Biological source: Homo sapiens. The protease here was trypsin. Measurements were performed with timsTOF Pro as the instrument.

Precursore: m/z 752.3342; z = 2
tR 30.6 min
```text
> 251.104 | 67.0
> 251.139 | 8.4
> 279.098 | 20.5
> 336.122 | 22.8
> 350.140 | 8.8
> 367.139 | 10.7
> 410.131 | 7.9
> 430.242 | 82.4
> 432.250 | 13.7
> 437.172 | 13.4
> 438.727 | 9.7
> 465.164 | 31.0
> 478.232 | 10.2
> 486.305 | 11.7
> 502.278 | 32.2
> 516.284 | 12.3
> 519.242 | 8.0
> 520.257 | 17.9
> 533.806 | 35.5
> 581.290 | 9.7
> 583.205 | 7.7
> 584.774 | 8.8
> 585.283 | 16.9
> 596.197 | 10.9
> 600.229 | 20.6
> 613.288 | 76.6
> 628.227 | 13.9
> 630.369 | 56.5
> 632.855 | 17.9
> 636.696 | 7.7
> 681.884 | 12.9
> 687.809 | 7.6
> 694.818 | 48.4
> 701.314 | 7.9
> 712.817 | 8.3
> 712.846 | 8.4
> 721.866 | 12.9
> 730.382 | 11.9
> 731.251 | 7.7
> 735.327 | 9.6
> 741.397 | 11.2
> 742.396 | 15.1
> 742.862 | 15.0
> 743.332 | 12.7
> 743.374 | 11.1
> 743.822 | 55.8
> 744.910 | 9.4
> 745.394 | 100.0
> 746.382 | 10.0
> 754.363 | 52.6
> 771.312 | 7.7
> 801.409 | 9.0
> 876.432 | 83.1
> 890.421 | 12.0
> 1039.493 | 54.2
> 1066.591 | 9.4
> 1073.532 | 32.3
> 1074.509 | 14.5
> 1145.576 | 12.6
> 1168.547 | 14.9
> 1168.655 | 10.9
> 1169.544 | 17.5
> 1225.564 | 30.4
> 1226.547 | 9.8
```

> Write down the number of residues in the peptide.
Residues: 12.

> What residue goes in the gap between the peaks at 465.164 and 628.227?
Gap 163.063: tyrosine (Y), residue mass 163.063.

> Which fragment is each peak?
502.278 y4, 630.369 y5, 745.394 y6, 876.432 y7, 438.727 y7²⁺, 1039.493 y8, 520.257 y8²⁺, 1168.547 y9, 584.774 y9²⁺, 1225.564 y10, 613.288 y10²⁺, 694.818 y11²⁺, 279.098 b2, 336.122 b3, 465.164 b4, 628.227 b5, 251.104 a2, 600.229 a5, 743.332 parent-H2O²⁺, 743.822 parent-NH3²⁺, 1169.544 y9 M+1

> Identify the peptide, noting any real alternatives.
* DYGEYMDKNNVR - secure